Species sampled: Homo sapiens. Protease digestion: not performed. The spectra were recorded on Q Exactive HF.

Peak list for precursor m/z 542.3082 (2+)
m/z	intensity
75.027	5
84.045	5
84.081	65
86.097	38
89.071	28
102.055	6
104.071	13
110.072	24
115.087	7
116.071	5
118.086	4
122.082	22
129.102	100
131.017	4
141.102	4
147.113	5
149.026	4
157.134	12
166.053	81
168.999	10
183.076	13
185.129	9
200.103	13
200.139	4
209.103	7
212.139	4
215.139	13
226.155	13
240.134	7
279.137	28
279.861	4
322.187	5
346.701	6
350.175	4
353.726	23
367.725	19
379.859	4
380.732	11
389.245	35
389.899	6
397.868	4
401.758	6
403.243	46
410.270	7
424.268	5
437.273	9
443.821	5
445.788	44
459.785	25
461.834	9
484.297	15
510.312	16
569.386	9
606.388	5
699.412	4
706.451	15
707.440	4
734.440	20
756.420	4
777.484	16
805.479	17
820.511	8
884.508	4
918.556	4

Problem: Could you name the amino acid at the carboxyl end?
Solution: M = methionine.

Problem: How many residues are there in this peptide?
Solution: Residues: 9.

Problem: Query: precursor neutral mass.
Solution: Neutral mass: 1082.602 Da; formula: (m/z − 1.00728) × 2.

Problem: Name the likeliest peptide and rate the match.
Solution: AQKRIHALM[Oxidation]
Match probability: 99%
Close rivals: none found

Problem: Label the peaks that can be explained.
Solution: imm(Q-17) = 84.045, imm(K-17) = 84.081, imm(L/I) = 86.097, y1-64 = 102.055, imm(H) = 110.072, y1 = 166.053, b2-17 = 183.076, b2 = 200.103, y2-64 = 215.139, y2 = 279.137, internal-IHA = 322.187, y3 = 350.175, b6^2+ = 367.725, b7^2+ = 403.243, b8^2+ = 459.785, b4 = 484.297, p-64^2+ = 510.312, a6 = 706.451, b6 = 734.440, y6 = 756.420, a7 = 777.484, b7 = 805.479, y7-64 = 820.511, y7 = 884.508, b8 = 918.556

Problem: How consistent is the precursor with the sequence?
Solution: theoretical_mz=542.3082; error=0.0 ppm.

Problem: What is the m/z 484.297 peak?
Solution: For m/z 484.297, the assignment is b4: the first 4 residues (AQKR), charge 1+.

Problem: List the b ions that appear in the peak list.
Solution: b2, b4, b6, b7 and b8.